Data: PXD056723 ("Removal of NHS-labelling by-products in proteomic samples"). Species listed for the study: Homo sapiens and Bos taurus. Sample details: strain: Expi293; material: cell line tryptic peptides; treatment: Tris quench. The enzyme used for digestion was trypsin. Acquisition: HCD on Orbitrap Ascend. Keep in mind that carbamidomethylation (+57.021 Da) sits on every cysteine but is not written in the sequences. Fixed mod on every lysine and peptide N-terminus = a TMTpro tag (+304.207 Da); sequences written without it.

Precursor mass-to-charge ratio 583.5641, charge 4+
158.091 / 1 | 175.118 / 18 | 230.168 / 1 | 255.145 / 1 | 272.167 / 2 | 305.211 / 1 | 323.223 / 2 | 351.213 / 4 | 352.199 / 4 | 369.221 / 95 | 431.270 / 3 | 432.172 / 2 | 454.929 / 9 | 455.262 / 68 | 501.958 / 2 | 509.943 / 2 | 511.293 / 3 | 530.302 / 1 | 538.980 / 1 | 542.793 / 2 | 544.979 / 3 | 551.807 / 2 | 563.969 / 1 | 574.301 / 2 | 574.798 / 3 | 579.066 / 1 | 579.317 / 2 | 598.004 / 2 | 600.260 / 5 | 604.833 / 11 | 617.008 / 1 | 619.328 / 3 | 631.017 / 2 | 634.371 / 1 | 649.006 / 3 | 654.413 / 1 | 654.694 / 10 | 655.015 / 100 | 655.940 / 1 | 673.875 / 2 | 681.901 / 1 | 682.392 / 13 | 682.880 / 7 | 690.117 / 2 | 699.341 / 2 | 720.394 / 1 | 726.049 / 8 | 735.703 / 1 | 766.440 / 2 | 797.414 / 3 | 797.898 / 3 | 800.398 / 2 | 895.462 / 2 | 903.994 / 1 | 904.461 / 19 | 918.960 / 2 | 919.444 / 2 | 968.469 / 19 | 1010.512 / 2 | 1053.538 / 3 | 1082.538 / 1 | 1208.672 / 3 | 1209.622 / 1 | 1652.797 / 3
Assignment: RPKEEDPATGTGDPPR
Chance of being right: 90%
Formula: C87[13C]14H165N25[15N]4O33; Share of listed intensity explained: 71%; Backbone bonds with an ion: 6 of 15; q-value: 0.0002; Protein: Ubiquitin carboxyl-terminal hydrolase 5 (USP5, P45974); Protein positions: 78-93; Taxon: Homo sapiens; Residues whose order the peaks leave open: R1-D6, P7-A8, G10-D13
Matched peaks:
175.118  y1 +R
272.167  y2 +P
369.221  y3 +P
699.341  y7
800.398  y8 +T
968.469  y10 +PA
682.392  b6^2+
455.262  b6^3+
766.440  b8^2+ +PA
511.293  b8^3+
544.979  b9^3+ +T
655.015  b13^3+
158.091  y1-NH3
255.145  y2-NH3
351.213  y3-H2O
352.199  y3-NH3
673.875  b6-NH3^2+
579.066  p-H2O^4+
579.317  p-NH3^4+
305.211  whole tag